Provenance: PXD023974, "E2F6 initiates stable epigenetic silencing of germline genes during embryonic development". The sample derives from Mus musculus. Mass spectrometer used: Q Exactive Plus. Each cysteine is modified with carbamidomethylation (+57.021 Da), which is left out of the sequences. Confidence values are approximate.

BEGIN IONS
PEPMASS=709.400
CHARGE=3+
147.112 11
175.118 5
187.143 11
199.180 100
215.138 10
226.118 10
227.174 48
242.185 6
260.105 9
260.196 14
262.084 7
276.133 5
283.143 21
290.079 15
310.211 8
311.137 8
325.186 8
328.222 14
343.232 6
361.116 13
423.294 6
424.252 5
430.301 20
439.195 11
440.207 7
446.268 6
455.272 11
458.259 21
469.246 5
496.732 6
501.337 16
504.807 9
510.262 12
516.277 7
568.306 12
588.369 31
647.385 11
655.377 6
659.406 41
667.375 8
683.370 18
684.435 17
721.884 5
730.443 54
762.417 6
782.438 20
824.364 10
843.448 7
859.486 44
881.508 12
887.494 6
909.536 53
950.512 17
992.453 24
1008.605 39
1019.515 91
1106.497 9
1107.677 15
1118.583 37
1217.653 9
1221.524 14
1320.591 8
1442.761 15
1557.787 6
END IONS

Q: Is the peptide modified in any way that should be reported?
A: No modifications to list.

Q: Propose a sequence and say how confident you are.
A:
#1 LITLKDPQVVCEAASAGLLK [firm, 99%]

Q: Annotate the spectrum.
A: 147.112 -> y(1); 187.143 -> y(3)^2; 199.180 -> a(2); 215.138 -> int IT; 226.118 -> int PQ; 227.174 -> b(2); 242.185 -> y(2)-H2O; 260.105 -> int VC; 260.196 -> y(2); 262.084 -> int CE-CO; 290.079 -> int CE; 310.211 -> b(3)-H2O; 325.186 -> int PQV; 328.222 -> b(3); 343.232 -> int TLK; 361.116 -> int CEA; 423.294 -> b(4)-H2O; 424.252 -> int PQVV; 430.301 -> y(4); 440.207 -> int DPQV; 446.268 -> b(8)-H2O^2; 455.272 -> b(8)^2; 458.259 -> int TLKD; 469.246 -> int KDPQ; 501.337 -> y(5); 504.807 -> b(9)^2; 510.262 -> y(10)^2; 588.369 -> y(6); 659.406 -> y(7); 721.884 -> y(14)^2; 730.443 -> y(8); 843.448 -> y(16)^2; 859.486 -> y(9); 909.536 -> b(8); 950.512 -> y(18)^2; 1008.605 -> b(9); 1019.515 -> y(10); 1107.677 -> b(10); 1118.583 -> y(11); 1217.653 -> y(12); 1442.761 -> y(14); 1557.787 -> y(15)

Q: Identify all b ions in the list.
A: b2, b3, b8, b9 and b10.

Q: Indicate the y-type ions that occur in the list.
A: y1, y2, y3, y4, y5, y6, y7, y8, y9, y10, y11, y12, y14, y15, y16 and y18.

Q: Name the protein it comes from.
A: Nuclear receptor subfamily 0 group B member 1 (Nr0b1, Q61066), residues 247 to 266.

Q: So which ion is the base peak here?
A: Peak m/z 199.180 -> a(2): the first 2 residues (LI), charge 1+, minus CO.